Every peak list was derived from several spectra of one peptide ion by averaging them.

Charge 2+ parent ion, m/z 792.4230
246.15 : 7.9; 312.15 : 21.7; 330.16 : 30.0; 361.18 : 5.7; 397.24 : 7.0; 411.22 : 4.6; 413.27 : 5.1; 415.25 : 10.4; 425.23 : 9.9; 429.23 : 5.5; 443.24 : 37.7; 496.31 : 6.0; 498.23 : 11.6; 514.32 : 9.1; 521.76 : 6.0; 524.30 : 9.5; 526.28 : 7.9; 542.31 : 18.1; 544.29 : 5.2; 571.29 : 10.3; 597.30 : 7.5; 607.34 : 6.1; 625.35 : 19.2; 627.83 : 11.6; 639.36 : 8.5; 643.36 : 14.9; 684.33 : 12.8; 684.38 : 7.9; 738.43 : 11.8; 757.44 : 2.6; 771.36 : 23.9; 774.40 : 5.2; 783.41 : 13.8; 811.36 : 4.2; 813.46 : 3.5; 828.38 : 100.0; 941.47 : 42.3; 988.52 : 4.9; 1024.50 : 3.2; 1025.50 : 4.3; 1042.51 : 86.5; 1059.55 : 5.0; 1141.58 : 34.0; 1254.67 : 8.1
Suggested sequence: ESLLVTLGSSVHDAR
Assignment confidence: secure
Lower-ranked matches: n/a
PTMs: none; Matched intensity: 90%
Assigned peaks: y2+ (246.15), b3-H2O+ (312.15), b3+ (330.16), y3+ (361.18), internal-SLLV (413.27), a4+ (415.25), b4-H2O+ (425.23), b4+ (443.24), y4+ (498.23), a5+ (514.32), y10++ (521.76), b5-H2O+ (524.30), b5+ (542.31), y11++ (571.29), y5+ (597.30), b6-H2O+ (625.35), y12++ (627.83), b6+ (643.36), y6+ (684.33), y13++ (684.38), b7-H2O+ (738.43), y7+ (771.36), prec-H2O++ (783.41), y8-NH3+ (811.36), b8+ (813.46), y8+ (828.38), y9+ (941.47), y10-H2O+ (1024.50), y10-NH3+ (1025.50), y10+ (1042.51), y11+ (1141.58), y12+ (1254.67)

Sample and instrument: Sample from Zea mays. Acquired with CID fragmentation.